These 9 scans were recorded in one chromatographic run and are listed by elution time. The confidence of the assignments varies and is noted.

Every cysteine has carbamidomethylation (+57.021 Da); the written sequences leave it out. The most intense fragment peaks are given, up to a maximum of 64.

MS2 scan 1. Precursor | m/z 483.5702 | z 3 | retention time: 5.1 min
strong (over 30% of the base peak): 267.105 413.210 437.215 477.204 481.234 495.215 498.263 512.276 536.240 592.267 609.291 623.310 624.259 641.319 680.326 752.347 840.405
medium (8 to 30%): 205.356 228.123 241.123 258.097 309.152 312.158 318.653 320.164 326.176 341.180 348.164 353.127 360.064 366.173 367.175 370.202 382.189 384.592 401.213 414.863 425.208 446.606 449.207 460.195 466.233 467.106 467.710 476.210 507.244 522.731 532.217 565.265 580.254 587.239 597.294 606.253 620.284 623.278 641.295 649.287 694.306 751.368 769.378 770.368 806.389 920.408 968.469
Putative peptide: T[Dehydrated]ATPQQAQEVHEK 45%; TAT[Dehydrated]PQQAQEVHEK 45%
Marked peaks for the leading candidate: {"267.105": "HE internal", "312.158": "y5-H2O++", "348.164": "EVH-H2O internal", "366.173": "EVH internal", "413.210": "y3", "425.208": "PQQA internal", "481.234": "b5", "495.215": "EVHE internal", "512.276": "y4", "592.267": "b6-NH3", "597.294": "y10++", "609.291": "b6", "623.310": "y5-H2O", "641.319": "y5", "680.326": "b7", "751.368": "y6-H2O", "752.347": "y6-NH3", "769.378": "y6", "840.405": "y7", "920.408": "b9-NH3", "968.469": "y8"}

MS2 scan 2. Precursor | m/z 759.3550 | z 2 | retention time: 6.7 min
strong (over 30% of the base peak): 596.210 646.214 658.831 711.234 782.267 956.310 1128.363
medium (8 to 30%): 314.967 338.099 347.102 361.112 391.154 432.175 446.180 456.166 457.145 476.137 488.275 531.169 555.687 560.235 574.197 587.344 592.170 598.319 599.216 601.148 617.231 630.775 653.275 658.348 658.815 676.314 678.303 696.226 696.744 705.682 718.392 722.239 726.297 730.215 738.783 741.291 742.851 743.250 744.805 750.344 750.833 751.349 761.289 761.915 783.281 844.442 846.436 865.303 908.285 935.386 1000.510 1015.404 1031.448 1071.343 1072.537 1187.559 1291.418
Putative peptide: SN[Deamidated]KDGGNQEVEIAR 80%
Marked peaks: {"446.180": "b4", "488.275": "y4", "560.235": "b6", "587.344": "y5", "750.344": "parent-H2O++", "750.833": "parent-NH3++", "844.442": "y7", "1072.537": "y10", "1187.559": "y11"}

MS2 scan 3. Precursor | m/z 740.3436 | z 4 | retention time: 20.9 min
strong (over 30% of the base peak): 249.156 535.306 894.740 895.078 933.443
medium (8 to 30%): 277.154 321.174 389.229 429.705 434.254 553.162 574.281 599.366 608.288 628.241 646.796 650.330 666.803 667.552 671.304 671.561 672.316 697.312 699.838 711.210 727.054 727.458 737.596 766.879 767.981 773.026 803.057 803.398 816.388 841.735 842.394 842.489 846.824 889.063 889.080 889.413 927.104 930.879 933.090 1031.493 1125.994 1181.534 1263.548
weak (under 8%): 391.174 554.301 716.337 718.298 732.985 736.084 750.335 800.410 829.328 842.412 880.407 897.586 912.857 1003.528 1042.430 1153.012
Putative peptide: YICDN[Deamidated]QDTISSKLKECCDKPLLEK 50%; YICDNQ[Deamidated]DTISSKLKECCDKPLLEK 20%; YICDNQDTISSKLKECCDKPLLEK with an M+1 precursor 10%
Marked peaks for the leading candidate: {"249.156": "a2", "277.154": "b2", "389.229": "y3", "554.301": "y13+++", "599.366": "y5", "671.304": "y22++++", "671.561": "y22++++ M+1", "727.458": "y6", "736.084": "parent-NH3++++", "766.879": "y12++", "803.057": "y20+++", "803.398": "y20+++ M+1", "842.489": "y7", "894.740": "y22+++", "895.078": "b22+++"}

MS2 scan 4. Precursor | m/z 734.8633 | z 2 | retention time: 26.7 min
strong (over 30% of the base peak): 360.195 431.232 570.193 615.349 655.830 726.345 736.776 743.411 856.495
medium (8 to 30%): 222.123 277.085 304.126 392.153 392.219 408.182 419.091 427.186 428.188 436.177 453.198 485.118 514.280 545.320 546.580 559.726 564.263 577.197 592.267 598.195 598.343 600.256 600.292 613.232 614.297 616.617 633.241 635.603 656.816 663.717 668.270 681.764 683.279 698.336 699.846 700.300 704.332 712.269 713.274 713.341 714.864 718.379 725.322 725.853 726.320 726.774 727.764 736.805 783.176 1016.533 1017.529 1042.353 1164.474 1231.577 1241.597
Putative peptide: ASPT[Dehydrated]NCIQAIAANR 35%
Marked peaks: {"360.195": "y3", "431.232": "y4", "436.177": "b5-NH3", "453.198": "b5", "613.232": "b6", "615.349": "y6", "655.830": "y12++", "725.853": "parent-H2O++", "726.320": "b7", "726.345": "parent-NH3++", "743.411": "y7", "856.495": "y8", "1016.533": "y9"}

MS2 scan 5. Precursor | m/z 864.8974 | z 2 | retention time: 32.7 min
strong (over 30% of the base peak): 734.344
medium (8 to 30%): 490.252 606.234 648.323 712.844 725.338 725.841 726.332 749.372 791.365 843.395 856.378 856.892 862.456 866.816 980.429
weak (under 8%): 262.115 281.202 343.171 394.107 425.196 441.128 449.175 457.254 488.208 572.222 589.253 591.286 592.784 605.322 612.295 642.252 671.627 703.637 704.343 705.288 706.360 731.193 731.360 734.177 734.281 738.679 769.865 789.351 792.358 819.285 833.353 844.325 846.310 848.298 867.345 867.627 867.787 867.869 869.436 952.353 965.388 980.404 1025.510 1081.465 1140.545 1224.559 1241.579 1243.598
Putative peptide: FNPETDYLTGTDGK[Carbamyl]K 85%
Molecular formula: C75H113N19O28
Monoisotopic mass: 1727.8002 Da
Bond coverage: 9 of 14
Order not fixed by the main ion series: P3-E4, G10-T11, D12-K15
Marked peaks: {"262.115": "b2", "488.208": "b4", "490.252": "y4", "572.222": "b5-NH3", "589.253": "b5", "606.234": "PETDY internal", "612.295": "y11-H2O++", "648.323": "y6", "725.338": "y13-H2O++", "725.841": "y13-NH3++", "731.360": "y7-H2O", "734.344": "y13++", "749.372": "y7", "791.365": "y14++", "856.378": "parent-NH3++", "862.456": "y8", "867.345": "b7", "980.429": "b8", "1025.510": "y9", "1081.465": "b9", "1140.545": "y10", "1224.559": "y11-NH3", "1241.579": "y11"}

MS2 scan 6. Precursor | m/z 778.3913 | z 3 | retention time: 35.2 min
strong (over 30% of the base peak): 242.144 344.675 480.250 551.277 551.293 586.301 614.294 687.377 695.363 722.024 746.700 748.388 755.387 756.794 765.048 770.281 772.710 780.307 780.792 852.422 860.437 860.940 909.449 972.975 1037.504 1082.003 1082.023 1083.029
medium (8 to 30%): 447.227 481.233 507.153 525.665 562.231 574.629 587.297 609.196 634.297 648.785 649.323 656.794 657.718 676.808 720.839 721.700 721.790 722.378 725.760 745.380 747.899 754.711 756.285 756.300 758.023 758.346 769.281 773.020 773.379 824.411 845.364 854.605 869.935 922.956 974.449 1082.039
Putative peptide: AVAFQN[Ammonia-loss]PQTHVIENLHAAAYR 25%; AVAFQ[Ammonia-loss]NPQTHVIENLHAAAYR 15%
Marked peaks for the leading candidate: {"242.144": "b3", "344.675": "y6++", "480.250": "y4", "551.293": "y5", "614.294": "b6", "747.899": "y13++", "754.711": "y20+++", "758.346": "b14-NH3++", "772.710": "parent-NH3+++", "860.437": "y15++", "860.940": "y15++ M+1", "972.975": "y17++", "1037.504": "y18-H2O++", "1082.039": "y19++"}

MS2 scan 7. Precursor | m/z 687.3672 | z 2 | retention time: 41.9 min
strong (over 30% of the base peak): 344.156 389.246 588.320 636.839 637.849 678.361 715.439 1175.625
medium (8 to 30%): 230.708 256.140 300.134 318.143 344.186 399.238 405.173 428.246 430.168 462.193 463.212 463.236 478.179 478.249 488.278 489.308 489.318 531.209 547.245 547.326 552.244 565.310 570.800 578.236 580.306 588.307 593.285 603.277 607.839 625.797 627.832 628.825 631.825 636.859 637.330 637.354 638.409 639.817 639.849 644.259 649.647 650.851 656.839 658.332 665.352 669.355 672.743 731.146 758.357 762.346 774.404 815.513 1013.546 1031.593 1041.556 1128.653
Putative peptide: TPYTD[Dehydrated]VNIVTIR 25%; TPYT[Dehydrated]DVNIVTIR 10%
Marked peaks for the leading candidate: {"344.156": "b3-H2O", "389.246": "y3", "399.238": "y7-NH3++", "428.246": "NIVT internal", "463.212": "b4", "588.320": "y10++", "627.832": "y11-H2O++", "636.859": "y11++", "678.361": "parent-H2O++", "715.439": "y6", "1175.625": "y10"}

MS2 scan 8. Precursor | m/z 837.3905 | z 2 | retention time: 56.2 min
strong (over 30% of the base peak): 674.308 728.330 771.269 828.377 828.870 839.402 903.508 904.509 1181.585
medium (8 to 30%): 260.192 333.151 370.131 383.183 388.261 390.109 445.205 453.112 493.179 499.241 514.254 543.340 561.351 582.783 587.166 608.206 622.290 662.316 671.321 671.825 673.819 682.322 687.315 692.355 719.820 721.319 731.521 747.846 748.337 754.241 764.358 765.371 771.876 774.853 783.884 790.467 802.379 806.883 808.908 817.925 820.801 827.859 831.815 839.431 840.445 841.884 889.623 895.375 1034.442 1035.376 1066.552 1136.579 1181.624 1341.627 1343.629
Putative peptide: FANCN[Deamidated]YNDISTLLK 99%
Molecular formula: C73H112N18O25S
Monoisotopic mass: 1672.7767 Da
Bond coverage: 7 of 13
Order not fixed by the main ion series: F1-A2, N7-I9, S10-L12, L13-K14
Marked peaks: {"260.192": "y2", "333.151": "b3", "493.179": "b4", "543.340": "y5-H2O", "561.351": "y5", "582.783": "y10-NH3++", "608.206": "b5", "662.316": "y11-H2O++", "671.321": "y11++", "719.820": "y12-NH3++", "728.330": "y12++", "754.241": "b6-NH3", "771.269": "b6", "828.377": "parent-H2O++", "828.870": "parent-NH3++", "903.508": "y8", "904.509": "y8 M+1", "1066.552": "y9", "1181.585": "y10", "1341.627": "y11"}

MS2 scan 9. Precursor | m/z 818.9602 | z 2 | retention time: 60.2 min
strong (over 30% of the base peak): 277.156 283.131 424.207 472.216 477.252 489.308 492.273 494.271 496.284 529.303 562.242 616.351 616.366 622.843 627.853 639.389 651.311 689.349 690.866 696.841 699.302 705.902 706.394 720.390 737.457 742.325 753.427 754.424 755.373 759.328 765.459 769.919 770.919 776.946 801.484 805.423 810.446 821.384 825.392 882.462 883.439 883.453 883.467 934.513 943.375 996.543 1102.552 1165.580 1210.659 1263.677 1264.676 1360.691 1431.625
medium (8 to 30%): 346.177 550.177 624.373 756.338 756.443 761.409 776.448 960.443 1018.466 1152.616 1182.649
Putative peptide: VQSITLLEHQLVEK 60%
Marked peaks: {"529.303": "b5", "616.366": "y5", "622.843": "b11-H2O++", "624.373": "b6-H2O", "737.457": "b7-H2O", "753.427": "y6", "810.446": "parent-NH3++", "882.462": "y7", "883.467": "y7 M+1"}

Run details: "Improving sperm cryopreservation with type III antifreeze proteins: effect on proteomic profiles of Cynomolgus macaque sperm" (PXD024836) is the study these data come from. Experimental condition: organism: Macaca fascicularis; material: sperm. The proteins were cleaved with trypsin. MS used: timsTOF Pro.